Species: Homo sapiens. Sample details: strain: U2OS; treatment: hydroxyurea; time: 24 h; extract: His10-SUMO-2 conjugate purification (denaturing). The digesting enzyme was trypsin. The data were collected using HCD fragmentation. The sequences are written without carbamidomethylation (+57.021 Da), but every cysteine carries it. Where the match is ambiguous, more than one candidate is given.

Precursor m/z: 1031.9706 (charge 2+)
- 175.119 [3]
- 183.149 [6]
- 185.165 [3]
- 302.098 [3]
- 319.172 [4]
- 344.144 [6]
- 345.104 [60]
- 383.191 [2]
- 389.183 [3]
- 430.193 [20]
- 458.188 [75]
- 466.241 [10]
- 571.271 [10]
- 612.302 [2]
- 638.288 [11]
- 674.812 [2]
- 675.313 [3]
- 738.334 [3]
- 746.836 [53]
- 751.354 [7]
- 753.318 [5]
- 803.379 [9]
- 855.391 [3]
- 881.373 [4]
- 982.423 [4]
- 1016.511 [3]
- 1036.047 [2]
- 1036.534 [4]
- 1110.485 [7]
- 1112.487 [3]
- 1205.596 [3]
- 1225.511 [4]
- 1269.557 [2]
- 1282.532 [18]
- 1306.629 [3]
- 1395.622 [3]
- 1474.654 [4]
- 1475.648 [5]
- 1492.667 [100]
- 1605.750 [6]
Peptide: (+43.01)-ADDLLPLGDQTQDGDFGSR
Match confidence: near certain, 99%
Lower-ranked matches: -
Calculated monoisotopic mass: 2061.9239 Da
Precursor mass error: +1.3 ppm
Source protein: U4/U6.U5 tri-snRNP-associated protein 1 (SART1, O43290)
Order not fixed by the main ion series: A1-D3, G14-D15, G17-S18
Annotation: 1492.667 y14; 458.188 b4; 345.104 b3; 746.836 y14^2; 430.193 a4; 1282.532 y12; 638.288 y6; 571.271 b5; 466.241 y4; 803.379 y15^2; 1110.485 y10; 1605.750 y15; 344.144 internal-DDL; 1475.648 y14-NH3; 753.318 y7; 881.373 y8; 1225.511 y11; 319.172 y3; 1474.654 y14-H2O; 982.423 y9; 1395.622 y13; 175.119 y1; 383.191 internal-PLGD; 612.302 internal-PLGDQT